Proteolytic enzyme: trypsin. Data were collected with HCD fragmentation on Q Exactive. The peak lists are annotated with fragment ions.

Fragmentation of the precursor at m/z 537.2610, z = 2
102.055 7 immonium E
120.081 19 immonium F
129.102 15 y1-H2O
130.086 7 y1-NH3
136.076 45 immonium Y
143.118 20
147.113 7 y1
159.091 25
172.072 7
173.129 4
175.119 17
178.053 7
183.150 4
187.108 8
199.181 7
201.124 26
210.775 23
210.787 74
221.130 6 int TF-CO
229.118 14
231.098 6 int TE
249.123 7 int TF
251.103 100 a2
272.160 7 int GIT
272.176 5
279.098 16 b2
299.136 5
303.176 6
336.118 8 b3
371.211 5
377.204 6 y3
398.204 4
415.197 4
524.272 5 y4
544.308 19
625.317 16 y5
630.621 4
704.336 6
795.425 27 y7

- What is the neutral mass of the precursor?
  Neutral mass: 1072.507 Da; formula: (m/z − 1.00728) × 2.

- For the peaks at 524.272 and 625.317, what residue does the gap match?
  A difference of 101.045 is observed; it matches threonine (T), residue mass 101.048.

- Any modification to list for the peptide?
  No modifications to list.

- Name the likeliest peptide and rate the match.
  DYGITFTEK
Estimated confidence: confident

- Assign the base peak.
  Peak at m/z 251.103, assigned a2: the first 2 residues (DY), charge 1+, minus CO.

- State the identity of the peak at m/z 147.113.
  m/z 147.113 is labelled y1, which refers to the last residue (K), charge 1+.

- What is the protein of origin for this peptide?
  Uncharacterized protein (BOX15_Mlig009193g1, A0A267G065), residues 65 to 73.